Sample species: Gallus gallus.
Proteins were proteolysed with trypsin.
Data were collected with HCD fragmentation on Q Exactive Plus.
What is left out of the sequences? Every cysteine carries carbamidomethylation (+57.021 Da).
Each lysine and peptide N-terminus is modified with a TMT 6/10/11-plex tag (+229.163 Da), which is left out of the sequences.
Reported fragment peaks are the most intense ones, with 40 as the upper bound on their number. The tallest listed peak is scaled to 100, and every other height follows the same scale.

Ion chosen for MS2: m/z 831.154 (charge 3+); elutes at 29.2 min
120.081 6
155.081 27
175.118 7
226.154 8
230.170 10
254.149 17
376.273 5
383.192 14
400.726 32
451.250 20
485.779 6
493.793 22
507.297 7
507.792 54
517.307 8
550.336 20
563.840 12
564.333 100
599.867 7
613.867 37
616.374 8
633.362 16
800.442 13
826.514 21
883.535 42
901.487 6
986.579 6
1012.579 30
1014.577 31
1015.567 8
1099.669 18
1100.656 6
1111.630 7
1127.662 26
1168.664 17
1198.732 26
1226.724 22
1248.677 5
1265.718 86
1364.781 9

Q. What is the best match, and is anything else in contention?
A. LREGDTIIVPGVEGPIVTQIR - 0.99

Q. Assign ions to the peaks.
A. 155.081 [internal-PG]; 175.118 [y1]; 230.170 [whole tag]; 254.149 [internal-VPG]; 383.192 [internal-PGVE]; 400.726 [b5++]; 451.250 [b6++]; 507.792 [b7++]; 517.307 [y4]; 564.333 [b8++]; 613.867 [b9++]; 616.374 [y5]; 633.362 [y12++]; 800.442 [b5]; 826.514 [y7]; 883.535 [y8]; 901.487 [b6]; 986.579 [a7]; 1012.579 [y9]; 1014.577 [b7]; 1099.669 [a8]; 1111.630 [y10]; 1127.662 [b8]; 1168.664 [y11]; 1198.732 [a9]; 1226.724 [b9]; 1248.677 [y12-NH3]; 1265.718 [y12]; 1364.781 [y13]

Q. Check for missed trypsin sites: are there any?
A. 1 (after R2).

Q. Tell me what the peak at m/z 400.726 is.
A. m/z 400.726 corresponds to b5++, i.e. the first 5 residues (LREGD), charge 2+.